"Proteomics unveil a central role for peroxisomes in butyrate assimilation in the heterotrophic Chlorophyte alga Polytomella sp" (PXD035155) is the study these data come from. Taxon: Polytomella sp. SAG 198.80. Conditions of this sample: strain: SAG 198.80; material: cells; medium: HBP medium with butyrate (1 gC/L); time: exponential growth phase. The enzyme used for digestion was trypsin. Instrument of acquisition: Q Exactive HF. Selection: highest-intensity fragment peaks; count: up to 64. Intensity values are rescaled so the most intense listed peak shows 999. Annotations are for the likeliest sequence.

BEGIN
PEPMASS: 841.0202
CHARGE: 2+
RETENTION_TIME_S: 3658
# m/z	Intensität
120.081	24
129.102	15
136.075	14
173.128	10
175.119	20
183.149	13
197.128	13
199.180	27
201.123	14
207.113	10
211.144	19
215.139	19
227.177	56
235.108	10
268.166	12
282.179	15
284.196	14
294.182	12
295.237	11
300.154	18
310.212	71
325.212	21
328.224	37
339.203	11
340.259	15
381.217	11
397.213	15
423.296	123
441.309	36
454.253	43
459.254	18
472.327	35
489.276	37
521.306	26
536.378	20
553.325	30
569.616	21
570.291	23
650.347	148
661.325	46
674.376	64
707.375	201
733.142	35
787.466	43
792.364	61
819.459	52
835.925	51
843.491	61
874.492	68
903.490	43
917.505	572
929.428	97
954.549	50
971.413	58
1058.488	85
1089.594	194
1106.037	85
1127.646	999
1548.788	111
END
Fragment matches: y3 at 397.21, y6 at 650.35, y7 at 707.38, y9 at 917.51, y9 2+ at 459.25, y11 at 1127.65, b2 at 227.18, b3 at 340.26, b4 at 441.31, y1-H2O at 129.10, b4-H2O at 423.30, b5-H2O at 536.38, a2 at 199.18, internal-IP-CO at 183.15, internal-LT-H2O at 197.13, internal-IP at 211.14, internal-LT at 215.14, internal-PLG at 268.17, internal-LLT-H2O at 310.21, internal-LLT at 328.22, internal-PLGPGV at 521.31, immonium Y at 136.08
First choice: LLLTIPLPLGPGVSYK - near certain, 99%
Formula: C82H137N17O20 | Intensity explained: 61% | Cleavages seen: 8 of 15 | Precursor neutral mass: 1680.026 Da | Stretches of unproven order: P6-L7, P8-L9, P11-V13, S14-K16